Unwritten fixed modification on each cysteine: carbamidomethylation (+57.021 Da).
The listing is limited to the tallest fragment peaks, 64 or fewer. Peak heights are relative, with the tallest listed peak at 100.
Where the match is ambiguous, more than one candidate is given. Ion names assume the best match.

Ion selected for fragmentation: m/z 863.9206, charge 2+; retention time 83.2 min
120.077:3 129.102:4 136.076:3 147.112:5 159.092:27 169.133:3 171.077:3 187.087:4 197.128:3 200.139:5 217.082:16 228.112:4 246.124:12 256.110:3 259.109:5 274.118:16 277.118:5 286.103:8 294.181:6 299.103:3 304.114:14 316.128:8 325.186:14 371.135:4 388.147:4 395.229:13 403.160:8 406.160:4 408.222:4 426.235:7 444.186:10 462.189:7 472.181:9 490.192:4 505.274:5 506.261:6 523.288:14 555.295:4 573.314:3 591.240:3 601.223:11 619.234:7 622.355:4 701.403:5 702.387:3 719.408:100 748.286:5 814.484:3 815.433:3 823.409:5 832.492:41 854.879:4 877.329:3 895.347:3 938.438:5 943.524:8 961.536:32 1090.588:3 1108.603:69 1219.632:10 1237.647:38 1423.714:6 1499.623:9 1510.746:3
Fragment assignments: 147.11 [y1 +K], 294.18 [y2 +F], 395.23 [y3 +T], 523.29 [y4 +Q], 622.36 [y5 +V], 719.41 [y6 +P], 832.49 [y7 +L], 961.54 [y8 +E], 1108.60 [y9 +F], 1237.65 [y10 +E], 1423.71 [y11 +W], 1510.75 [y12 +S], 217.08 [b2 +TD], 304.11 [b3 +S], 490.19 [b4 +W], 619.23 [b5 +E], 895.35 [b7 +FE], 129.10 [y1-H2O], 505.27 [y4-H2O], 506.26 [y4-NH3], 701.40 [y6-H2O], 702.39 [y6-NH3], 814.48 [y7-H2O], 943.52 [y8-H2O], 1090.59 [y9-H2O], 1219.63 [y10-H2O], 286.10 [b3-H2O], 472.18 [b4-H2O], 601.22 [b5-H2O], 748.29 [b6-H2O], 877.33 [b7-H2O], 591.24 [a5], 169.13 [int(PV-CO)], 197.13 [int(PV)], 246.12 [int(SW-CO)], 256.11 [int(SW-H2O)], 259.11 [int(EF-H2O)], 274.12 [int(SW)], 277.12 [int(EF)], 316.13 [int(WE)], 325.19 [int(PVQ)], 403.16 [int(SWE)], 406.16 [int(EFE)], 426.24 [int(PVQT)], 159.09 [imm W]
Peptide candidates:
#1 TDSWEFELPVQTFK, probability 99%
Modified residues: none
Formula: C81H115N17O25
Calculated mass: 1725.8250 Da
Mass error: +1.0 ppm
Protein: Uncharacterized protein (SMACR_01889, A0A8S8ZYN0)
Organism: Sordaria macrospora

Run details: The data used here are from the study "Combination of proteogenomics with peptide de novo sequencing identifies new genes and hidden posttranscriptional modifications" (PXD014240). Material from Sordaria macrospora was analysed. Sample details: strain: R19027 (wild type); genotype: wild type; genome: PRJNA391581; material: mycelium; time: 7 days; medium: BMM liquid medium; method: trypsin digestion, pH 8. The sample was digested using trypsin.